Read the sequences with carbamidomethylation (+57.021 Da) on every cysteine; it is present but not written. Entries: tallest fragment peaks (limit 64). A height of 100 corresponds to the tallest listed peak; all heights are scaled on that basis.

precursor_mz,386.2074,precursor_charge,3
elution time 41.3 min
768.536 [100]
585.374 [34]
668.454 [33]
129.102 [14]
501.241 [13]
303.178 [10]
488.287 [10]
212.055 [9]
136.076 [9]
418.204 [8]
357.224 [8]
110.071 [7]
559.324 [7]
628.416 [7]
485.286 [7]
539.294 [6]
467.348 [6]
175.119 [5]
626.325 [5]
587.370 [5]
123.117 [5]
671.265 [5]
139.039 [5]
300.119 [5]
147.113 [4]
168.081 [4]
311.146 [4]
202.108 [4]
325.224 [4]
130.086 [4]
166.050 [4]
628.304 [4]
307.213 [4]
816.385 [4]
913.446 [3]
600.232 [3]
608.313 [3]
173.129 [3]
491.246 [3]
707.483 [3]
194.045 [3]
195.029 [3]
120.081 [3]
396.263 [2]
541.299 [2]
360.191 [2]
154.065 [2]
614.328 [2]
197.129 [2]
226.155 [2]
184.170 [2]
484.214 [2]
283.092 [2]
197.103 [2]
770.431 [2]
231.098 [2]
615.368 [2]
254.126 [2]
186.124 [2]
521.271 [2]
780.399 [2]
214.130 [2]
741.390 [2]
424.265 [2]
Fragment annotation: y1 (175.119), y2 (303.178), y3 (418.204), b2 (214.130), b4 (424.265), b5 (539.294), b6 (626.325), b2-17 (197.103), b6-18 (608.313)
Possible peptides:
1. GRPLDSIDQR [0.90]
Modifications: none | Elemental formula: C47H81N17O17 | Monoisotopic mass: 1155.5996 Da | Cleavages seen: 7 of 9 | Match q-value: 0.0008 | Precursor neutral mass: 1155.600 Da | Order not shown by the fragments: G1-R2, P3-L4

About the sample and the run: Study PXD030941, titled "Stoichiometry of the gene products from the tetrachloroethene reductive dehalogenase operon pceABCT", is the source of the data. The enzyme used for digestion was trypsin. Instrument: Orbitrap Exploris 480.